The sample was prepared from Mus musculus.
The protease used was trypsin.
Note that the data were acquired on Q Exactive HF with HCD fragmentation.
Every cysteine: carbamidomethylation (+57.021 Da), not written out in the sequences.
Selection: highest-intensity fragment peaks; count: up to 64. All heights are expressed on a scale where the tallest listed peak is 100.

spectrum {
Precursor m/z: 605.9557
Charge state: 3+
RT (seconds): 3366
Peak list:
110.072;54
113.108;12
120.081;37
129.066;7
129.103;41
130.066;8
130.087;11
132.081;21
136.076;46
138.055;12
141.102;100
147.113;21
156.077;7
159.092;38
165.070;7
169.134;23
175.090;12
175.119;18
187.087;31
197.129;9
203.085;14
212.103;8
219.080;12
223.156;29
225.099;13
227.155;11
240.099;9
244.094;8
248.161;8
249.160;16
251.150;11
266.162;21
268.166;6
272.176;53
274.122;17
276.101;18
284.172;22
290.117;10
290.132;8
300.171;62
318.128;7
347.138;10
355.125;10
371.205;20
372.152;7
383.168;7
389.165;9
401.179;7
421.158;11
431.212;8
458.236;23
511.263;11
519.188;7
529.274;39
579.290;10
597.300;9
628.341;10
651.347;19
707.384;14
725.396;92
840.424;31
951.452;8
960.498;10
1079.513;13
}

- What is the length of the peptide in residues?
  It contains 16 residues.

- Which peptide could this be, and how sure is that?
  LWMAAM(ox)QQDPVASSHK (90%); LWM(ox)AAMQQDPVASSHK (5%)
The peaks do not settle the modification site.

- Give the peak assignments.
  immonium H (110.072), y1-H2O (129.103), y1-NH3 (130.087), y1 (147.113), immonium W (159.092), internal-PV-CO (169.134), internal-MA-CO (175.090), internal-PV (197.129), internal-MA (203.085), internal-AM(ox) (219.080), internal-SH (225.099), internal-QD (244.094), y2-H2O (266.162), internal-PVA (268.166), a2 (272.176), internal-MAA (274.122), internal-M(ox)Q (276.101), y2 (284.172), internal-AAM(ox) (290.117), internal-WM-CO (290.132), b2 (300.171), internal-WM (318.128), internal-AM(ox)Q (347.138), y3 (371.205), internal-QQD (372.152), internal-ASSH (383.168), internal-WMA (389.165), internal-MAAM(ox) (421.158), b3 (431.212), y4 (458.236), y5-H2O (511.263), internal-M(ox)QQD (519.188), y5 (529.274), internal-PVASSH (579.290), y6 (628.341), y7-H2O (707.384), y7 (725.396), y8 (840.424), y9-NH3 (951.452), y10-NH3 (1079.513)

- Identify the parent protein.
  Glutathione S-transferase omega-1 (Gsto1, O09131), residues 200 to 215.

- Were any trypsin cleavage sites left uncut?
  Zero missed sites.

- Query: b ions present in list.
  b2 and b3.

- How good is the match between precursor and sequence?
  Calculated m/z 605.9554 implies an error of +0.5 ppm.